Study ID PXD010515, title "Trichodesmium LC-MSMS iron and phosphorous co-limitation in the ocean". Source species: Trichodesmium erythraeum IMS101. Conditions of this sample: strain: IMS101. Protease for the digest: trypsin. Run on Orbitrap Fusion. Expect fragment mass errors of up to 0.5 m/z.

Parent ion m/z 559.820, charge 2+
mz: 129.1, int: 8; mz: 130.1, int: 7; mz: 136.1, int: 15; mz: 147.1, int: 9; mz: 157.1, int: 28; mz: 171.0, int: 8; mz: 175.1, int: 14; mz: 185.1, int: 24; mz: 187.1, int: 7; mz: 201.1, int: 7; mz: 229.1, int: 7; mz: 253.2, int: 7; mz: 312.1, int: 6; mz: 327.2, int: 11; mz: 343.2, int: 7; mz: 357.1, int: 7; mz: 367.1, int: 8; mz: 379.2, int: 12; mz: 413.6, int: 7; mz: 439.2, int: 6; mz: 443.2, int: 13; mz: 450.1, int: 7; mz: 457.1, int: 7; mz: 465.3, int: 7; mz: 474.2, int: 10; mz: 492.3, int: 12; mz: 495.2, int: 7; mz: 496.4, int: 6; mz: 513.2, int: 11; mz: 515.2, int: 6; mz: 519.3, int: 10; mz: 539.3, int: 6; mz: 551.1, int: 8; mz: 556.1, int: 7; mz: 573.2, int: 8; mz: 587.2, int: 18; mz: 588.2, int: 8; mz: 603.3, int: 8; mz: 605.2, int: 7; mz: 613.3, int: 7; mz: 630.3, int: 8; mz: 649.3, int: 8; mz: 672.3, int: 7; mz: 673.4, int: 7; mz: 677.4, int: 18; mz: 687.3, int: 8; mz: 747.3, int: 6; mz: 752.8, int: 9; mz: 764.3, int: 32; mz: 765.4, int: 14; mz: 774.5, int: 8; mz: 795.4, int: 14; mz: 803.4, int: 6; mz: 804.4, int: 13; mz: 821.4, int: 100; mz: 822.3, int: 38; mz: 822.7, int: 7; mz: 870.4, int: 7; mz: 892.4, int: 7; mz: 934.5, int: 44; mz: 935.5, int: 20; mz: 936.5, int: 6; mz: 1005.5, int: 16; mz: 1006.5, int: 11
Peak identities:
ion	m/z
y1+ +R	175.1
y3+ +FG	379.2
y4+ +L	492.3
y6+ +GQ	677.4
y7+ +S	764.3
y8+ +G	821.4
y9+ +I	934.5
y10+ +A	1005.5
b2+ +IA	185.1
y4-H2O+	474.2
y5-NH3+	603.3
y7-NH3+	747.3
y8-H2O+	803.4
y8-NH3+	804.4
b9-NH3+	870.4
a4+	327.2
a2+ or y1-H2O+	157.1
y7+ iso1	765.4
y8+ iso1	822.3
y9+ iso1	935.5
y10+ iso1	1006.5
Interpretation: IAIGSGQLFGR, 99%
Mods: none
Theoretical neutral mass: 1117.6244 Da
Cleavages seen: 8 of 10
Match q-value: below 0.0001
Protein: Peptidoglycan glycosyltransferase RodA (rodA, Q10ZB6)
Position in protein: 282-292
Taxon: Trichodesmium erythraeum
Neutral mass: 1117.625 Da
Order not fixed by the main ion series: G6-Q7, F9-G10